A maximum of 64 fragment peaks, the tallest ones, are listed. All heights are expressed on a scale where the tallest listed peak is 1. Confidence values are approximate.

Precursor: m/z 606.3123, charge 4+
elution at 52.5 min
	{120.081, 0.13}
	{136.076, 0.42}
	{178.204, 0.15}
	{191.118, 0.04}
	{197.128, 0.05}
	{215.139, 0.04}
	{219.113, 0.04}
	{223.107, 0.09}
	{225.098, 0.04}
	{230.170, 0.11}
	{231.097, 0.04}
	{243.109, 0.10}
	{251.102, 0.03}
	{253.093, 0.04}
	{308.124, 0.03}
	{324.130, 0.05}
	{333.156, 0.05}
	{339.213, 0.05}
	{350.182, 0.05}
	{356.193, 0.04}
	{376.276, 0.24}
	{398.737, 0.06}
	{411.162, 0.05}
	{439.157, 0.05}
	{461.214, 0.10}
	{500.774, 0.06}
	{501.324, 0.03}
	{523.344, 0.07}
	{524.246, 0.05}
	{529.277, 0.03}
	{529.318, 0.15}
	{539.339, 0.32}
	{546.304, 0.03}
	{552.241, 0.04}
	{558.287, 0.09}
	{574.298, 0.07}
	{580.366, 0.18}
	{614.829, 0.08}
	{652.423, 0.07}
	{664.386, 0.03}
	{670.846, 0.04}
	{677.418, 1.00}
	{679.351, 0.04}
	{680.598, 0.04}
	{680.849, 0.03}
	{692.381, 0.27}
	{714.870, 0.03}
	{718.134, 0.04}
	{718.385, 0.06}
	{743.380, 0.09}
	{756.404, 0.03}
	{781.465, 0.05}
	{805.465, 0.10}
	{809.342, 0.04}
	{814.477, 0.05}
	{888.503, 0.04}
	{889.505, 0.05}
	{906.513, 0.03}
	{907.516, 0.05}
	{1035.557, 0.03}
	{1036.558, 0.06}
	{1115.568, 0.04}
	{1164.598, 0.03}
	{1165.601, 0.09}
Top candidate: FANQILSYGAELDADHPGFK(tmt)
Confidence: 99%
Matched intensity: 61% | Protein: Phenylalanine-4-hydroxylase (Pah, P16331) | Precursor neutral mass: 2421.220 Da
Matched peaks: 376.276 y1 | 523.344 y2 | 580.366 y3 | 677.418 y4 | 339.213 y4++ | 814.477 y5 | 500.774 y7++ | 1115.568 y8 | 558.287 y8++ | 614.829 y9++ | 679.351 y10++ | 714.870 y11++ | 743.380 y12++ | 219.113 b2 | 333.156 b3 | 461.214 b4 | 574.298 b5 | 756.404 b7-H2O | 191.118 a2 | 546.304 a5 | 223.107 int. SY-CO | 225.098 int. DH-CO | 243.109 int. NQ | 251.102 int. SY | 253.093 int. DH | 308.124 int. SYG | 324.130 int. ADH | 356.193 int. NQI | 439.157 int. DADH | 120.081 Imm-F | 136.076 Imm-Y | 230.170 intact tag

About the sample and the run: The origin of the sample is Mus musculus. Conditions of this sample: run type: fraction series; material: liver; genotype: Hlcs floxed; time: 24 h fasted; tmt mix: eGFP-injected control and iCre-injected Hlcs liver knockout; fraction: 1. For digestion, trypsin was used. Instrument: Orbitrap Fusion Lumos (fragmentation by HCD).